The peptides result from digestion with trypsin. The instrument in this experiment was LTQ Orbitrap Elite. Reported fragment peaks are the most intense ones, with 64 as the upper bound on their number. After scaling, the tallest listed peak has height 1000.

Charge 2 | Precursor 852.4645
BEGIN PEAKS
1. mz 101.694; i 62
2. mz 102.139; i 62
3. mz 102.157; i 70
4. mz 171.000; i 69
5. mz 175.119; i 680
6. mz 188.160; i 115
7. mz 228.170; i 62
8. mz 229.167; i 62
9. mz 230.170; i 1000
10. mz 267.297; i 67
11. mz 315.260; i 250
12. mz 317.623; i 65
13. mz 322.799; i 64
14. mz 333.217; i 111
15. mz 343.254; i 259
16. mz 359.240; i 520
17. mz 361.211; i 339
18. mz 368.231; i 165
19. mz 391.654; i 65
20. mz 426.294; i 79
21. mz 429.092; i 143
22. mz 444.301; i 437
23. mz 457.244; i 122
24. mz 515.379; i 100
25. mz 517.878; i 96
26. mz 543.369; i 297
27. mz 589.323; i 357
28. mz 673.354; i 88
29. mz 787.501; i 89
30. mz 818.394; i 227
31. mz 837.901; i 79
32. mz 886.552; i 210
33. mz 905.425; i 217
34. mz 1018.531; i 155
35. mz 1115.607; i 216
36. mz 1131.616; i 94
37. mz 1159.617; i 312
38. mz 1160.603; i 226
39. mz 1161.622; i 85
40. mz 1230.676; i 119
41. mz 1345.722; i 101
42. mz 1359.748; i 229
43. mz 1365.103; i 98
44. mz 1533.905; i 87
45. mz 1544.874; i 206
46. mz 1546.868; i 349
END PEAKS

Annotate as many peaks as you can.
230.170: cleaved tag; 175.119: y1; 359.240: y3; 589.323: b3; 361.211: b1; 818.394: b5; 905.425: b6; 1115.607: y10; 457.244: y4-17; 333.217: a1

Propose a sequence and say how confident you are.
(tmt)-MLDNDSILVDAIR (99%)

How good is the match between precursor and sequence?
Using the theoretical m/z of 852.4636, one obtains an error of +1.0 ppm.

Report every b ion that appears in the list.
b1, b3, b5 and b6.

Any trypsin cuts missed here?
None present.